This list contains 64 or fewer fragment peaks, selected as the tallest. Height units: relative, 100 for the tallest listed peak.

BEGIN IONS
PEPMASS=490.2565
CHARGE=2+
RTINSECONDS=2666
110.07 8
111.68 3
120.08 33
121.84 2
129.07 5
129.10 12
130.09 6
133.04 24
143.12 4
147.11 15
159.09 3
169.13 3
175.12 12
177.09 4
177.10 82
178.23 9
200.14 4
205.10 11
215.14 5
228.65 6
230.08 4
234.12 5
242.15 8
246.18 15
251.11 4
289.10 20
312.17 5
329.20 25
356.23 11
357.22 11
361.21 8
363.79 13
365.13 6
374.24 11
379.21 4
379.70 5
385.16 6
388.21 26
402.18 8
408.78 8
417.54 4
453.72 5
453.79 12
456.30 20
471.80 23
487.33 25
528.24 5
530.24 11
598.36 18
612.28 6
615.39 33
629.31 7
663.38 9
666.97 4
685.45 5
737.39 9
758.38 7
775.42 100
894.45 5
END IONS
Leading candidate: GFC[Carbamidomethyl]QIQVK
Confidence: 0.99
Mods: carbamidomethylation on C3
Molecular formula: C43H70N12O12S
Calculated mass: 978.4957 Da
Mass error: +2.8 ppm
Matched intensity: 65%
Bonds covered: 6 of 7
From protein: Thyroglobulin (Tg, O08710)
Protein positions: 1329-1336
Protein's organism: Mus musculus
Measured neutral mass: 978.498 Da
Order not fixed by the main ion series: G1-F2
Annotation: 120.08 -> immonium F; 129.10 -> y1-H2O; 130.09 -> y1-NH3; 133.04 -> immonium C(cam); 147.11 -> y1; 177.10 -> a2; 205.10 -> b2; 242.15 -> internal-QI; 246.18 -> y2; 289.10 -> internal-C[Carbamidomethyl]Q; 356.23 -> y3-H2O; 357.22 -> y3-NH3; 365.13 -> b3; 374.24 -> y3; 379.70 -> y6-NH3++; 388.21 -> y6++; 402.18 -> internal-C[Carbamidomethyl]QI; 487.33 -> y4; 530.24 -> internal-C[Carbamidomethyl]QIQ; 598.36 -> y5-NH3; 615.39 -> y5; 758.38 -> y6-NH3; 775.42 -> y6

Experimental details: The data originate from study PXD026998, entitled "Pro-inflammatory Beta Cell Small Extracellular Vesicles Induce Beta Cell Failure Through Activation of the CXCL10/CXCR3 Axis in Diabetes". In terms of species, the sample is from Mus musculus. The proteins had been digested by trypsin. Instrument used: Orbitrap Fusion Lumos. Fragmentation used: HCD.